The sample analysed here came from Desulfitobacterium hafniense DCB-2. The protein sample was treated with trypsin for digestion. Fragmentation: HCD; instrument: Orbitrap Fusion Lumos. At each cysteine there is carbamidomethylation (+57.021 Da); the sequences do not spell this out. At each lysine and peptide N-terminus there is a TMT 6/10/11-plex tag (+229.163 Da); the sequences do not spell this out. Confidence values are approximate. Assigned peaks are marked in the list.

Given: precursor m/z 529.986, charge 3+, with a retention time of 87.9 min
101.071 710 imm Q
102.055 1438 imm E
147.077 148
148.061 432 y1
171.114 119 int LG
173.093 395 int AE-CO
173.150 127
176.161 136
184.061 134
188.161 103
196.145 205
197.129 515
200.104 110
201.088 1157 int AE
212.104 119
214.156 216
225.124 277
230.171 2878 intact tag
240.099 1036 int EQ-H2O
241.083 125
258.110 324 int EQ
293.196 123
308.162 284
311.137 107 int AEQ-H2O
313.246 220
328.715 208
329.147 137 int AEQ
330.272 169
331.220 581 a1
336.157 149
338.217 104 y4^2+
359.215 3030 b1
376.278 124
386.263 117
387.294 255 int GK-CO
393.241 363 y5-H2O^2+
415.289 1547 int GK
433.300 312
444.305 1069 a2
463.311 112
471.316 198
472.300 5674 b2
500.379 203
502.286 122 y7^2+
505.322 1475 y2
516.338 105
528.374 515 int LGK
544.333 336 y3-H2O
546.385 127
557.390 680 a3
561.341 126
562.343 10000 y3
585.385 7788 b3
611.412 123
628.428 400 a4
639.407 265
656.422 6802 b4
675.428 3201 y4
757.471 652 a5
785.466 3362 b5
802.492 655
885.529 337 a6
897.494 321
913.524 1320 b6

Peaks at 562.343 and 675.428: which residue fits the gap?
The gap equals 113.085 and corresponds to leucine or isoleucine (L/I), which has a residue mass of 113.084.

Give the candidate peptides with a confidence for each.
- EILAEQLGKE (prob. 0.99)

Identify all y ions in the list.
y1, y2, y3, y4 and y7.

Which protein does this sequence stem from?
FAD-dependent pyridine nucleotide-disulphide oxidoreductase (Dhaf_0851, B8FX28), residues 397 to 406.

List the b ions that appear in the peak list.
b1, b2, b3, b4, b5 and b6.